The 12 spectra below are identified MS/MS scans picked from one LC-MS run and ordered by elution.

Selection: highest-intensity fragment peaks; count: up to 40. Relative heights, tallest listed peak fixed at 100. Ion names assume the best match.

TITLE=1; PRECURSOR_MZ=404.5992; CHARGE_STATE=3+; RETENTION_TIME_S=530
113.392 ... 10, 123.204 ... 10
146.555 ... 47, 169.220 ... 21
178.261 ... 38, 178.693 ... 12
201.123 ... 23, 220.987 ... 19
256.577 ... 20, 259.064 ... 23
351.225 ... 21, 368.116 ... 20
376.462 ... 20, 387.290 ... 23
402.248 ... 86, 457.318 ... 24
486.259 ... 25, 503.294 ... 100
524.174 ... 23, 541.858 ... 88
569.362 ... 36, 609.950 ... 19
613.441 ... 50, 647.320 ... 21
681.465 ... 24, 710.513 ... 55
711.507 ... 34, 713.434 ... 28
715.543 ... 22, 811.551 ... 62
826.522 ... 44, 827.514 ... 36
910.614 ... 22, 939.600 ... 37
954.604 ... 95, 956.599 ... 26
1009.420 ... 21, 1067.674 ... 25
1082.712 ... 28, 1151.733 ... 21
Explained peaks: 613.44 is y5 | 387.29 is z3 +KKK | 710.51 is z6 +IPL | 811.55 is z7 +T | 939.60 is z8 +Q | 1067.67 is z9 +Q | 486.26 is b4 | 402.25 is c3 +KQQ | 503.29 is c4 +T | 713.43 is c6 +IP | 826.52 is c7 +L | 954.60 is c8 +K | 1082.71 is c9 +K | 541.86 is c9^2
Potential peptides:
* KQQTIPLKKK	0.99
Protein: HAUS augmin-like complex subunit 1 (HAUS1, Q96CS2)
Location: 228-237

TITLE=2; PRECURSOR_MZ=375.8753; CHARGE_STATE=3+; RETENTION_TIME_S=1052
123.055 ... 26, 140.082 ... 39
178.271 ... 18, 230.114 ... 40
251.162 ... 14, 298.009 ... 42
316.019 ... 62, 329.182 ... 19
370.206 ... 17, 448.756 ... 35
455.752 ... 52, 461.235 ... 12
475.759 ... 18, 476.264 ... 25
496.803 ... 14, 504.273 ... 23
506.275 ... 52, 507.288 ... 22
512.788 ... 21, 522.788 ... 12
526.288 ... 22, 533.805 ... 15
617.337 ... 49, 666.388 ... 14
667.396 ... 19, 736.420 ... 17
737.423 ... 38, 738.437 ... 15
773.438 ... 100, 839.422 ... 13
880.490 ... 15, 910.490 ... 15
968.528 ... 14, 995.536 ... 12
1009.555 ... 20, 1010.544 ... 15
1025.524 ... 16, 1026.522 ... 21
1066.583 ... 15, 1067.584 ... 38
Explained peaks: 370.21 is y3 +HTL | 448.76 is y7^2 | 512.79 is y8^2 +Q | 666.39 is z5 | 880.49 is z7 +VD | 230.11 is b2 +TQ | 329.18 is b3 +V | 461.24 is c4 | 617.34 is c5 +R | 773.44 is c6 +R | 910.49 is c7 +H | 455.75 is c7^2 | 506.28 is c8^2 +T | 504.27 is y8-NH3^2 | 667.40 is z5+H | 1009.56 is z8+H
Potential peptides:
* TQVDRRHTL	0.99
Protein: Secernin-2 (SCRN2, Q96FV2)
Location: 350-358

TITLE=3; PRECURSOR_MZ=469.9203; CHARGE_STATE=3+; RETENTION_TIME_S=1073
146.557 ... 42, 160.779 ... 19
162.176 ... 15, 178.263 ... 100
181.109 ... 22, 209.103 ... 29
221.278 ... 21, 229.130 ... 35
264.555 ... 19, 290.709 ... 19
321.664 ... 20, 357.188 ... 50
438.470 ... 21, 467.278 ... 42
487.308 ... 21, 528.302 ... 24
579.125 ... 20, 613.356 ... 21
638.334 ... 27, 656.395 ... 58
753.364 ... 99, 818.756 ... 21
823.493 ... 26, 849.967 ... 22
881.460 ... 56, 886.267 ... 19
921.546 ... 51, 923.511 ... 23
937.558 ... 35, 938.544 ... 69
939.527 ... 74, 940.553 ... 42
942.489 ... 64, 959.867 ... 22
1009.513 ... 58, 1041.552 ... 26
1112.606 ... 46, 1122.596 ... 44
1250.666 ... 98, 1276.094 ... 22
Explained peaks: 487.31 is y4 | 528.30 is z5 | 656.40 is z6 +K | 942.49 is z9 +NGD | 1041.55 is z10 +V | 1112.61 is z11 +A | 209.10 is b2 +HA | 467.28 is c5 | 638.33 is c7 +NG | 753.36 is c8 +D | 881.46 is c9 +K | 1009.51 is c11 +GA | 1122.60 is c12 +L | 1250.67 is c13 +Q | 181.11 is a2
Potential peptides:
* HAAAVNGDKGALQR	0.99
Protein: Inversin (INVS, Q9Y283)
Location: 19-32

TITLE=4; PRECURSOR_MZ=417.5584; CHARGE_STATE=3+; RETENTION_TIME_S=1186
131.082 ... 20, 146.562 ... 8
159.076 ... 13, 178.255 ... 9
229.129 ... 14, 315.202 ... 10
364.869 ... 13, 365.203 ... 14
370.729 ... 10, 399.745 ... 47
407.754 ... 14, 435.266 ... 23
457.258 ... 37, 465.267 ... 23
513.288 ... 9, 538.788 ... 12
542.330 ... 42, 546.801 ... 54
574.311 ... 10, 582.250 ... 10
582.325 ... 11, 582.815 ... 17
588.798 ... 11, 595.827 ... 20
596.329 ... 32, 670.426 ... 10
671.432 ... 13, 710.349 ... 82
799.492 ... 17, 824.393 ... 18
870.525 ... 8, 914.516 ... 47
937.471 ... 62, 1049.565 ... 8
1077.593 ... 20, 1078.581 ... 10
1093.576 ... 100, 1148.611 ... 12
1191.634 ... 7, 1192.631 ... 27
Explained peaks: 407.75 is y6^2 | 465.27 is y7^2 +D | 546.80 is y8^2 +Y | 364.87 is y8^3 | 582.33 is y9^2 +A | 315.20 is z2 +RR | 542.33 is z4 +NI | 670.43 is z5 +K | 399.75 is z6^2 +Q | 457.26 is z7^2 +D | 574.31 is z9^2 +AY | 159.08 is b2 +SA | 582.25 is c5 | 710.35 is c6 +K | 824.39 is c7 +N | 937.47 is c8 +I | 1093.58 is c9 +R | 671.43 is z5+H | 799.49 is z6+H | 914.52 is z7+H | 131.08 is a2 | 365.20 is y8^3 iso1
Potential peptides:
* SAYDQKNIRR	0.99

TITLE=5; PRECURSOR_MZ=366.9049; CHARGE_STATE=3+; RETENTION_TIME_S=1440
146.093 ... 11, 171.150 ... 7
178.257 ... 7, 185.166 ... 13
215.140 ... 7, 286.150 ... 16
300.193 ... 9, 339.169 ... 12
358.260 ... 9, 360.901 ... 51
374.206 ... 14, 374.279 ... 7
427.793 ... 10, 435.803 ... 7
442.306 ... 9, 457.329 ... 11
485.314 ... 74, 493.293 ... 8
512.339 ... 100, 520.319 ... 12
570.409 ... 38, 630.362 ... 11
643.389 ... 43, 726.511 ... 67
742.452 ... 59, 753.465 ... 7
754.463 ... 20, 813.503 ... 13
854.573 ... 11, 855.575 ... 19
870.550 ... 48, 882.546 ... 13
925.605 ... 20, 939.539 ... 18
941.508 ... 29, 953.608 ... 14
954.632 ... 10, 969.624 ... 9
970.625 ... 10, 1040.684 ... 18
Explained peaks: 374.28 is y3 +KVK | 435.80 is y7^2 | 358.26 is z3 +KVK | 457.33 is z4 +V | 570.41 is z5 +I | 726.51 is z6 +R | 854.57 is z7 +Q | 427.79 is z7^2 | 374.21 is c3 +EVQ | 643.39 is c5 +RI | 742.45 is c6 +V | 870.55 is c7 +K | 969.62 is c8 +V | 485.31 is c8^2 | 855.58 is z7+H | 339.17 is b3-H2O | 360.90 is precursor-H2O^3 | 970.63 is c8 iso1
Potential peptides:
* EVQRIVKVK	0.99
Protein: ER membrane protein complex subunit 1 (EMC1, Q8N766)
Location: 703-711

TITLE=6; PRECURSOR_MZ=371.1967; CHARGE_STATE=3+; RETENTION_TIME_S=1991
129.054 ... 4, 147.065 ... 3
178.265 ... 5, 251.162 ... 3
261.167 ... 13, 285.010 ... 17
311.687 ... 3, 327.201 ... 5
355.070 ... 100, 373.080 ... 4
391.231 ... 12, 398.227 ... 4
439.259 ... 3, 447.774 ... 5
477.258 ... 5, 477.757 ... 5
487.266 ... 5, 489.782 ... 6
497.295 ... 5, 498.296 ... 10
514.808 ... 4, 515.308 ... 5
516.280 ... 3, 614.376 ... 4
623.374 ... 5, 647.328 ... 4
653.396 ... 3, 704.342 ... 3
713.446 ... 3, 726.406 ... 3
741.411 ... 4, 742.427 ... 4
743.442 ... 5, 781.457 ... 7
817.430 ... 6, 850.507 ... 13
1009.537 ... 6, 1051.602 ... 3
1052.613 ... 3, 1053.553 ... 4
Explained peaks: 477.26 is y7^2 | 311.69 is z5^2 | 647.33 is c5 | 704.34 is c6 +G | 817.43 is c7 +L | 487.27 is c8^2 +R | 623.37 is z5+H | 1009.54 is z8+H | 477.76 is y7^2 iso1
Potential peptides:
* SAWERGLRH	0.90
Protein: Zinc finger CCCH domain-containing protein 18 (ZC3H18, Q86VM9)
Location: 299-307

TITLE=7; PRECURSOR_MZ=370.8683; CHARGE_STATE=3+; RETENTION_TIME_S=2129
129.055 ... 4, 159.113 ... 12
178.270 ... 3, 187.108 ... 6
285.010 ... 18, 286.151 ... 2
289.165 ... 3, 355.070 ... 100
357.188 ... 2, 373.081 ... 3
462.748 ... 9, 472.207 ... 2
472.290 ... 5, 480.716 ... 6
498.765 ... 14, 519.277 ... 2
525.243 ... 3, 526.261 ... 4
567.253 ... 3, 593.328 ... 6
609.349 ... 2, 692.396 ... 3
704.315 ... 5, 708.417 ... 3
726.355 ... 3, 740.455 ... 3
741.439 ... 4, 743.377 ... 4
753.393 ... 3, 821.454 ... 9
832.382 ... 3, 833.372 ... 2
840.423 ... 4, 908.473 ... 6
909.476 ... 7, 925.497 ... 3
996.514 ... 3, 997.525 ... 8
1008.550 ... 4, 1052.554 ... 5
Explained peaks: 472.29 is y4 | 609.35 is y5 +H | 708.42 is y6 +V | 462.75 is y8^2 +SE | 593.33 is z5 | 692.40 is z6 +V | 908.47 is z8 +SE | 187.11 is b2 +SV | 519.28 is c5 | 753.39 is c7 +HP | 840.42 is c8 +S | 996.51 is c9 +R | 498.77 is c9^2 | 909.48 is z8+H | 1008.55 is z9+H | 159.11 is a2
Potential peptides:
* SVSEVHPSRL	0.99
Protein: Signal transducer and activator of transcription 1-alpha/beta (STAT1, P42224)
Location: 708-717

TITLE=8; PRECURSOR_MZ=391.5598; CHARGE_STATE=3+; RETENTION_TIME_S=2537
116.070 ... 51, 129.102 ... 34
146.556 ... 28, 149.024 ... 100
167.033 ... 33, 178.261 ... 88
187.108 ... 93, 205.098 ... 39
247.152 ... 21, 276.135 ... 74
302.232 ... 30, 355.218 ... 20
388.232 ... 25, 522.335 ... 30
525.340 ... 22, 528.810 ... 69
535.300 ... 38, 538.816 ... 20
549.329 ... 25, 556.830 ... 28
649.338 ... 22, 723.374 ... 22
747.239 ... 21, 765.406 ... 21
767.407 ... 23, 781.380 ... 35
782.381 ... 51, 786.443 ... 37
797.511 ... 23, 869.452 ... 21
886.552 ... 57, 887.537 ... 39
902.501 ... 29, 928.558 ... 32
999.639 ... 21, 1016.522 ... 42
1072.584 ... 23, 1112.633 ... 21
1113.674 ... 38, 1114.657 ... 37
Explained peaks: 525.34 is z4 | 786.44 is z6 +FN | 388.23 is c3 +DRV | 535.30 is c4 +F | 649.34 is c5 +N | 902.50 is c7 +RP
Potential peptides:
* DRVFNRPRI	0.90
Protein: Probable U3 small nucleolar RNA-associated protein 11 (UTP11, Q9Y3A2)
Location: 163-171

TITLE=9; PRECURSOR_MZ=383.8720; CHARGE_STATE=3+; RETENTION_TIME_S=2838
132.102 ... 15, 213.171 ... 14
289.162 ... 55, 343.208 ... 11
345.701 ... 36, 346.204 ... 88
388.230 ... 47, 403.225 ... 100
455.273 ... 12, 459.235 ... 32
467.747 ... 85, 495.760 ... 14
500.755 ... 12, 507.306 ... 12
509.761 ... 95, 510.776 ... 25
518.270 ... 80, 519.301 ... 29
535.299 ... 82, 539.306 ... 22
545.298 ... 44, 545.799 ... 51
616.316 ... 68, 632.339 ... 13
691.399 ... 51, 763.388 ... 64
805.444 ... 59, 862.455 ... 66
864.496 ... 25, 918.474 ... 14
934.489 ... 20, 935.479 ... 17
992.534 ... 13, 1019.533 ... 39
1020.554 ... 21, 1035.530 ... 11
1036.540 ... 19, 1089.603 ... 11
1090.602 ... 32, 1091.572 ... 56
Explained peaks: 132.10 is y1 +L | 632.34 is y5 | 616.32 is z5 | 763.39 is z6 +F | 862.46 is z7 +V | 518.27 is b4 | 459.24 is b7^2 +RNE | 509.76 is b8^2 +T | 289.16 is c2 +DR | 388.23 is c3 +V | 535.30 is c4 +F | 691.40 is c5 +R | 346.20 is c5^2 | 805.44 is c6 +N | 403.23 is c6^2 | 934.49 is c7 +E | 467.75 is c7^2 | 1035.53 is c8 +T | 500.76 is b8-H2O^2 | 343.21 is a3
Potential peptides:
* DRVFRNETL	0.99
Protein: Phenylalanine--tRNA ligase alpha subunit (FARSA, Q9Y285)
Location: 354-362

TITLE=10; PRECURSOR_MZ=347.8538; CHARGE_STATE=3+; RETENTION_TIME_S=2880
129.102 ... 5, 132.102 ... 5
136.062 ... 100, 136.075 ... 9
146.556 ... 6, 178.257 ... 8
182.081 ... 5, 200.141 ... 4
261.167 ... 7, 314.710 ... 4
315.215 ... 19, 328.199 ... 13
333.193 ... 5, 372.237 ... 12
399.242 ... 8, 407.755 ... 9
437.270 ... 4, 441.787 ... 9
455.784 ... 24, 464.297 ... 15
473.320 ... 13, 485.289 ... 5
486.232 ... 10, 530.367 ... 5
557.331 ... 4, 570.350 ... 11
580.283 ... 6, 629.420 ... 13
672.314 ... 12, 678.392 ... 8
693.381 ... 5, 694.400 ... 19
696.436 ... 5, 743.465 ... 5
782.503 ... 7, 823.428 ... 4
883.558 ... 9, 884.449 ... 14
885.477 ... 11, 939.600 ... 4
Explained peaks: 557.33 is z4 | 694.40 is z5 +H | 823.43 is z6 +E | 486.23 is c4 | 672.31 is c5 +W | 884.45 is c7 +LV | 693.38 is y5-NH3
Potential peptides:
* TTEHWLVR	0.99
Protein: Dolichyl-diphosphooligosaccharide--protein glycosyltransferase subunit STT3A (STT3A, P46977)
Location: 683-690

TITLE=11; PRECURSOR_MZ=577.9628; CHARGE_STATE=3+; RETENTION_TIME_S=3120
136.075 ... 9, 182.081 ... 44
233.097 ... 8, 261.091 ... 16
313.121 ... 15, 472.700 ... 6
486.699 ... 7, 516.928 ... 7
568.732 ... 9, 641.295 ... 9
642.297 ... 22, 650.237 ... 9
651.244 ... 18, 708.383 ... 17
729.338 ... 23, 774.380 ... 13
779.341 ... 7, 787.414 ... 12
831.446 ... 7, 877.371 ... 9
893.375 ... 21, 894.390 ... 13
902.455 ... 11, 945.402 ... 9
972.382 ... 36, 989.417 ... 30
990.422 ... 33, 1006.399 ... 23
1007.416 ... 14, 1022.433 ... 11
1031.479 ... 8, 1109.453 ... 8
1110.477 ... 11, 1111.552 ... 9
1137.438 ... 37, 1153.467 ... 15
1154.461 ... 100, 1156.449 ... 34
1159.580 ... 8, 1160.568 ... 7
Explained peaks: 774.38 is y14^2 | 831.45 is z6 | 787.41 is c9 | 902.46 is c10 +D | 1031.48 is c11 +E | 1159.58 is c12 +K | 708.38 is c14^2 +KK
Potential peptides:
* ALGPGGVSMDEKKKEW	0.90
Protein: Surfeit locus protein 4 (SURF4, O15260)
Location: 254-269

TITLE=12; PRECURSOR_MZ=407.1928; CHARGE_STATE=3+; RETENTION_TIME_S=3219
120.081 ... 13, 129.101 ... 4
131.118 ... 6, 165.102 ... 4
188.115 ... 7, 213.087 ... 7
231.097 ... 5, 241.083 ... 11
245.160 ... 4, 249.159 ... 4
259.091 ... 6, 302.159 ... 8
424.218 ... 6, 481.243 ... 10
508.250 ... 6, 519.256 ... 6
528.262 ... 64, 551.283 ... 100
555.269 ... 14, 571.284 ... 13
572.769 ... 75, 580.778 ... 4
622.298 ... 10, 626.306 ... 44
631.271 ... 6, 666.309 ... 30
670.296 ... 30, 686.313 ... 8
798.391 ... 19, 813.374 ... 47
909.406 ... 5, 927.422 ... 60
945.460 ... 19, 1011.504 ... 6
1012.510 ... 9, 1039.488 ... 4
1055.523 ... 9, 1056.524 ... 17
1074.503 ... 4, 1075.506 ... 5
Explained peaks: 424.22 is y3 +NKY | 571.28 is y4 +F | 686.31 is y5 +D | 481.24 is y7^2 +FK | 555.27 is z4 | 670.30 is z5 +D | 798.39 is z6 +K | 945.46 is z7 +F | 1074.50 is z8 +E | 259.09 is b2 +EE | 551.28 is c4 | 666.31 is c5 +D | 813.37 is c6 +F | 927.42 is c7 +N | 1055.52 is c8 +K | 528.26 is c8^2 | 1075.51 is z8+H | 241.08 is b2-H2O | 631.27 is b5-H2O | 231.10 is a2 | 120.08 is imm. F
Potential peptides:
* EEFKDFNKY	0.99
Protein: Lysine-specific demethylase 4B (KDM4B, O94953)
Location: 23-31

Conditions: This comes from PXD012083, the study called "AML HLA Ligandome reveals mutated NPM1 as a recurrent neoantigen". Sample source (organism): Homo sapiens. Sample conditions: clinical group: acute myeloid leukemia; extract: HLA-bound peptides (immunoprecipitation). No protease digestion was performed before the peptides were measured. The experiment used EThcD for fragmentation.